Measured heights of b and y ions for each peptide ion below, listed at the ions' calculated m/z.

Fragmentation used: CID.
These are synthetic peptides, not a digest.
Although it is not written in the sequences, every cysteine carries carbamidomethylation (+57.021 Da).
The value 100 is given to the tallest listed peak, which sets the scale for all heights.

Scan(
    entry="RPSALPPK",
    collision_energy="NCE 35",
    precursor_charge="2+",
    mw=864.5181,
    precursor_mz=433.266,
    ms2=[(525.314, 100, "b(5)"), (525.340, 100, "y(5)"), (341.193, 53, "b(3)"), (341.218, 53, "y(3)"), (311.687, 30, "b(6)^2+"), (412.230, 12, "b(4)"), (622.367, 11, "b(6)"), (244.166, 11, "y(2)"), (709.424, 7, "y(7)"), (360.214, 5, "b(7)^2+"), (355.216, 5, "y(7)^2+"), (147.113, 4, "y(1)"), (263.161, 4, "b(5)^2+"), (263.173, 4, "y(5)^2+"), (254.161, 3, "b(2)"), (454.302, 2, "y(4)"), (719.420, 2, "b(7)"), (612.372, 2, "y(6)"), (306.689, 1, "y(6)^2+")]
)

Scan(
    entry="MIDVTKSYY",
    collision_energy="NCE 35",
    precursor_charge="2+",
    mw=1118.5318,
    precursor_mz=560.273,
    ms2=[(875.415, 100, "y(7)"), (661.319, 30, "y(5)"), (938.465, 27, "b(8)"), (245.132, 26, "b(2)"), (360.159, 17, "b(3)"), (760.388, 14, "y(6)"), (459.227, 13, "b(4)"), (182.081, 10, "y(1)"), (988.499, 7, "y(8)"), (775.402, 5, "b(7)"), (345.145, 5, "y(2)"), (432.177, 5, "y(3)"), (469.736, 3, "b(8)^2+"), (688.370, 3, "b(6)"), (494.753, 2, "y(8)^2+"), (438.211, 1, "y(7)^2+"), (560.271, 1, "y(4)"), (560.275, 1, "b(5)"), (331.163, 1, "y(5)^2+"), (380.697, 1, "y(6)^2+"), (388.205, 1, "b(7)^2+")]
)

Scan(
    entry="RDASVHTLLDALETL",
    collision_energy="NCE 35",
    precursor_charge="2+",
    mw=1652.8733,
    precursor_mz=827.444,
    ms2=[(711.373, 100, "b(13)^2+"), (590.309, 75, "b(11)^2+"), (761.897, 46, "b(14)^2+"), (554.791, 41, "b(10)^2+"), (646.852, 31, "b(12)^2+"), (993.548, 27, "b(9)"), (1108.575, 24, "b(10)"), (880.464, 18, "b(8)"), (666.332, 17, "b(6)"), (1179.612, 12, "b(11)"), (529.273, 11, "b(5)"), (1292.696, 10, "b(12)"), (767.379, 10, "b(7)"), (1125.615, 9, "y(10)"), (497.277, 8, "b(9)^2+"), (546.313, 7, "y(5)"), (440.735, 6, "b(8)^2+"), (774.424, 5, "y(7)"), (691.880, 4, "y(13)^2+"), (384.193, 4, "b(7)^2+"), (1382.753, 3, "y(13)"), (1421.738, 3, "b(13)"), (272.135, 3, "b(2)"), (661.340, 3, "y(6)"), (362.192, 2, "y(3)"), (988.556, 2, "y(9)"), (887.508, 2, "y(8)"), (749.393, 2, "y(14)^2+"), (430.204, 2, "b(4)"), (475.276, 1, "y(4)"), (656.361, 1, "y(12)^2+"), (1224.683, 1, "y(11)"), (343.172, 1, "b(3)"), (1311.715, 1, "y(12)"), (563.311, 1, "y(10)^2+"), (233.150, 1, "y(2)"), (1522.786, 1, "b(14)"), (1497.780, 1, "y(14)")]
)

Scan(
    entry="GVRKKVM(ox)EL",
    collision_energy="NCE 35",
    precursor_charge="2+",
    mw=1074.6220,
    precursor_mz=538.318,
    ms2=[(441.293, 100, "b(4)"), (472.771, 81, "b(8)^2+"), (408.180, 43, "y(3)"), (408.250, 43, "b(7)^2+"), (668.457, 28, "b(6)"), (569.388, 24, "b(5)"), (313.198, 10, "b(3)"), (763.438, 9, "y(6)"), (635.343, 9, "y(5)"), (815.492, 6, "b(7)"), (460.273, 6, "y(7)^2+"), (334.732, 3, "b(6)^2+"), (382.223, 2, "y(6)^2+"), (261.145, 2, "y(2)"), (285.198, 2, "b(5)^2+"), (919.539, 1, "y(7)"), (318.175, 1, "y(5)^2+"), (157.097, 1, "b(2)")]
)